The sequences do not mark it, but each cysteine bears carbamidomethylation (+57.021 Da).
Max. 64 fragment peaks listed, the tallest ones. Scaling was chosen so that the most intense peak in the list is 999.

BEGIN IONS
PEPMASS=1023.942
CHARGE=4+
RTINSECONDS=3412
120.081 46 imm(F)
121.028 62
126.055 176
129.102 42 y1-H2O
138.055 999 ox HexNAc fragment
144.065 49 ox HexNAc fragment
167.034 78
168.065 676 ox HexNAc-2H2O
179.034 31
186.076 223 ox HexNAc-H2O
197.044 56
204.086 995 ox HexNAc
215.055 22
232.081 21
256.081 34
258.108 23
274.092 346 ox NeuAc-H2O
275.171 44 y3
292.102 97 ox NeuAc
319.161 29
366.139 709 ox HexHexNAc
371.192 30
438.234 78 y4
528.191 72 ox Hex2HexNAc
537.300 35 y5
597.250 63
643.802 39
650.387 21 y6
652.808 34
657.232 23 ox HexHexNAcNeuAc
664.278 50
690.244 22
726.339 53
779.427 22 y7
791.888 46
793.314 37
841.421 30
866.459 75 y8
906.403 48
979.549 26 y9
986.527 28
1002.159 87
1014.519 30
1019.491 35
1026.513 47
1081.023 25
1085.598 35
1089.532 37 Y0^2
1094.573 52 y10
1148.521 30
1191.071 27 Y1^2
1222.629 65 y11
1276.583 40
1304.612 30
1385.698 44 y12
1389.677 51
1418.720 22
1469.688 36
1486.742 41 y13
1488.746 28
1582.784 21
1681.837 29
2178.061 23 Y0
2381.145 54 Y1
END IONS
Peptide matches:
* SLTFN(+1913.68)ETYQDISELVYGAK at M+1	very likely
Monoisotopic mass: 4090.7299 Da; Bond coverage: 11 of 18; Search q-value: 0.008; Protein: Antithrombin-III (SERPINC1, P01008); Organism: Homo sapiens; Order taken from the database: S1-E6, G17-K19

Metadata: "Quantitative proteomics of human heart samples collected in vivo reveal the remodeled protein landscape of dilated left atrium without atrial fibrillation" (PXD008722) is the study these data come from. Sample from Homo sapiens. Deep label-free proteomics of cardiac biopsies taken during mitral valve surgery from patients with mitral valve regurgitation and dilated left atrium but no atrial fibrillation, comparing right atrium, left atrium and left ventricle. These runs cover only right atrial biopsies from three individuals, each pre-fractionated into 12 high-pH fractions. Enzymatic digestion was performed using trypsin. Fragmentation was carried out by HCD, with Q Exactive as the instrument.